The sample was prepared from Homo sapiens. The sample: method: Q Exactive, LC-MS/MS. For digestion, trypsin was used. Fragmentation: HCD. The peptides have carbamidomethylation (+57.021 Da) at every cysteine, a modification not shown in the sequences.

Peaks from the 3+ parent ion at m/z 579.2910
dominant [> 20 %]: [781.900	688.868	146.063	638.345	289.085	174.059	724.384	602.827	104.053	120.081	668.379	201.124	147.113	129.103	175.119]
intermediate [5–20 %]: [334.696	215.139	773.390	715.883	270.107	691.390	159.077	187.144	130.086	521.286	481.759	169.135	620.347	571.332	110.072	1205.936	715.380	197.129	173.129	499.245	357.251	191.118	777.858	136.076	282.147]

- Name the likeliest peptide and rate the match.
  [+42.0106]-MDATALERDAVQFAR (high)

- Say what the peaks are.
  y1	175.119
y4	521.286
y5	620.347
y6	691.390
y8++	481.759
y10++	602.827
y11++	638.345
y12++	688.868
y13++	724.384
y14++	781.900
b1	174.059
b2	289.085
y13-H2O++	715.380
y14-NH3++	773.390
a1	146.063
M immonium	104.053
F immonium	120.081
y13-H2O++ isotope	715.883